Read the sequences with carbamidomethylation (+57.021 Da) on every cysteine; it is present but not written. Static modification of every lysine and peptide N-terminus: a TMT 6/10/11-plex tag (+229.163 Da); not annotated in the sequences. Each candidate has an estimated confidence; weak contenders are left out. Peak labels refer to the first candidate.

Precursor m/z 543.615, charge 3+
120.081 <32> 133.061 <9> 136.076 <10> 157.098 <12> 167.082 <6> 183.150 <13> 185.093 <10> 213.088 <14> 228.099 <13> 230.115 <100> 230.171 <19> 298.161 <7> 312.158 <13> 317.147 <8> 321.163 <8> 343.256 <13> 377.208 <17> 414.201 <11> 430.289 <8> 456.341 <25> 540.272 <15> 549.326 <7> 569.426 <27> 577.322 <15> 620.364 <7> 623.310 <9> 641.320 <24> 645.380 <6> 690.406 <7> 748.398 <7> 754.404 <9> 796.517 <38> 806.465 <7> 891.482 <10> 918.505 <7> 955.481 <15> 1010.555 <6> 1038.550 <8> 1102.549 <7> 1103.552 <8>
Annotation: y1 +N 133.061, y2 +P 230.115, y3 +S 317.147, y4 +P 414.201, b1 +M[+15.9949] 377.208, b2 +Y 540.272, b3 +T 641.320, b4 +L 754.404, b7 +GSG 955.481, b8 +F 1102.549, y2-NH3 213.088, b3-CH4SO 577.322, b3-H2O 623.310, b4-CH4SO 690.406, b7-CH4SO 891.482, b8-CH4SO 1038.550, int PS-CO 157.098, int PS-H2O 167.082, int PS 185.093, imm. F 120.081, imm. Y 136.076, whole tag 230.171, b8 M+1 1103.552
Sequence: M[+15.9949]YTLGSGFIPSPN
Confidence: firm, 99%
Modifications: oxidation on M1; Molecular formula: C71[13C]4H114N15[15N]O22S; Matched intensity: 64%; Source protein: tryptophan synthase (Dhaf_0861, B8FX38); Residues: 324-336; Cleavage: one end was not made by the enzyme

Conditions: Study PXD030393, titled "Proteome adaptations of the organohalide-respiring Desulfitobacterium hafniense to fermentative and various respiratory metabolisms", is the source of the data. Organism of origin: Desulfitobacterium hafniense DCB-2. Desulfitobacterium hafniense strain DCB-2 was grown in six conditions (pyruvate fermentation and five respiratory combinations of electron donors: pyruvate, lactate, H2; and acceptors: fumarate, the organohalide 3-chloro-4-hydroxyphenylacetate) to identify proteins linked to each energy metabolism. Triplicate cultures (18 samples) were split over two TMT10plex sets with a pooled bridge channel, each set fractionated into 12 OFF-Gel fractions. Recorded for this sample: strain: DCB-2; material: cells; extract: OFF-Gel peptide fraction; fraction: 07. The proteins had been digested by trypsin. Spectra from Orbitrap Fusion Lumos, fragmentation method HCD.